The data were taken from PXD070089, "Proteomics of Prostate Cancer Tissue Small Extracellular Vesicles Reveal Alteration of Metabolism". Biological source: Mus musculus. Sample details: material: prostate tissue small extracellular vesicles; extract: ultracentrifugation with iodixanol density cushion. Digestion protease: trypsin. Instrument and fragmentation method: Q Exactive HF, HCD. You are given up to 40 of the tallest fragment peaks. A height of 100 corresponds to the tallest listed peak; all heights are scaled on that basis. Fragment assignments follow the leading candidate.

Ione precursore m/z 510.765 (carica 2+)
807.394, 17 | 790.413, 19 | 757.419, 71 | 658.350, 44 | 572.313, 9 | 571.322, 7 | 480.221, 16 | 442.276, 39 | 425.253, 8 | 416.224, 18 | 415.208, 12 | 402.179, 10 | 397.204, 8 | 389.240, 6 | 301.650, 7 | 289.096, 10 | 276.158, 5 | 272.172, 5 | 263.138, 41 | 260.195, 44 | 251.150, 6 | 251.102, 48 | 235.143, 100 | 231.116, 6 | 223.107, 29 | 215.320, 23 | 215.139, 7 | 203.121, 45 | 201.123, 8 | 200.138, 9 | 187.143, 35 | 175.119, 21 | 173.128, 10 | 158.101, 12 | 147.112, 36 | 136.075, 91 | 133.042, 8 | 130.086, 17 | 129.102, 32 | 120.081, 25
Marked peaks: 203.121 [a_2] | 147.112 [y_1] | 129.102 [y_1-18] | 790.413 [y_6] | 130.086 [y_1-17] | 133.042 [Imm-C(cam)] | 389.240 [y_3] | 231.116 [b_2] | 276.158 [y_2]
Candidates, best first:
#1 MVC(cam)QILEK (0.55)
#2 another sequence or form (0.45)
Measured neutral mass: 1019.515 Da